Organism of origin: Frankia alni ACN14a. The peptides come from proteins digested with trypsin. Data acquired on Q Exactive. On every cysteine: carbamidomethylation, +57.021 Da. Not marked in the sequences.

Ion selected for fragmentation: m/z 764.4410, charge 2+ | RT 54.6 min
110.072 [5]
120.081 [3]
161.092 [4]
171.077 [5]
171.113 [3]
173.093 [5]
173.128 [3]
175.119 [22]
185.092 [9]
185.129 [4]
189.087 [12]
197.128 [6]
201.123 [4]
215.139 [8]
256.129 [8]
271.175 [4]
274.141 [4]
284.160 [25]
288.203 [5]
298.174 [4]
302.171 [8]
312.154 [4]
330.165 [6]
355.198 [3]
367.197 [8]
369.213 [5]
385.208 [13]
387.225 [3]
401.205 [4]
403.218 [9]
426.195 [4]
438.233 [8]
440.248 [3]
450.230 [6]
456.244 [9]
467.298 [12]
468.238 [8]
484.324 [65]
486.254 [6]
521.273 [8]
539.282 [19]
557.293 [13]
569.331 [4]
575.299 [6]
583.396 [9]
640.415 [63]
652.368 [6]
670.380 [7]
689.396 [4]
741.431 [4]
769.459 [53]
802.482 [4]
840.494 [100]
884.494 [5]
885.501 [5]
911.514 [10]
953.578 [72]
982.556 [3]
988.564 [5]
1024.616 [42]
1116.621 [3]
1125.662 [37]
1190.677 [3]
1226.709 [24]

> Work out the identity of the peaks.
y8 (840.494); y9 (953.578); y4 (484.324); y6 (640.415); y7 (769.459); y10 (1024.616); y11 (1125.662); b3-H2O (284.160); y12 (1226.709); y1 (175.119); b6-H2O (557.293); b4-H2O (385.208); y4-NH3 (467.298); b2 (189.087); y5 (583.396); b4 (403.218); LT internal (215.139); TTA-H2O internal (256.129); b3 (302.171); b7-H2O (670.380); VP internal (197.128); b6 (575.299); b5-H2O (486.254); y2 (288.203); TA internal (173.093); b2-H2O (171.077); TTA internal (274.141); a2 (161.092); SL internal (201.123); AL internal (185.129); y2-NH3 (271.175); LTTA internal (387.225); SL-CO internal (173.128)

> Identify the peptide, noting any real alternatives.
TSLTTALAEGVPVIR
Assignment confidence: 0.99